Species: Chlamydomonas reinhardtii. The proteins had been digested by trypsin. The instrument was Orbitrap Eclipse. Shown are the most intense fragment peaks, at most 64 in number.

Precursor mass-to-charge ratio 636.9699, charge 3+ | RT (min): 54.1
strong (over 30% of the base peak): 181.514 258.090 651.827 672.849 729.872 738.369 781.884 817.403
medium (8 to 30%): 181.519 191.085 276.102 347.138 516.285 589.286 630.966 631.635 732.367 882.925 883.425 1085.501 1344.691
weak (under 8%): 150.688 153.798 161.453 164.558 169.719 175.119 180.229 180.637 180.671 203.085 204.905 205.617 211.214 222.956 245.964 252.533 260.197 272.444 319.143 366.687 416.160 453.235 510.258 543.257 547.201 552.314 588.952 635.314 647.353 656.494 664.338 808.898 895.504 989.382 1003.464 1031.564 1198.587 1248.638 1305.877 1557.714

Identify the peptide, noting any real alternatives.
GSMASMPTDLRDWSNLK (firm)

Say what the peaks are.
817.403 -> y14 2+; 781.884 -> y13 2+; 672.849 -> y11 2+; 738.369 -> y12 2+; 258.090 -> b3-H2O; 347.138 -> b4; 883.425 -> y15 2+ isotope; 589.286 -> y15 3+ isotope; 630.966 -> parent-H2O 3+; 882.925 -> y15 2+; 516.285 -> y8 2+; 1344.691 -> y11; 276.102 -> b3; 588.952 -> y15 3+; 647.353 -> y5; 664.338 -> y11-NH3 2+; 416.160 -> b5-H2O; 1031.564 -> y8; 319.143 -> a4; 808.898 -> y14-NH3 2+; 203.085 -> int(MA); 260.197 -> y2; 547.201 -> b6-H2O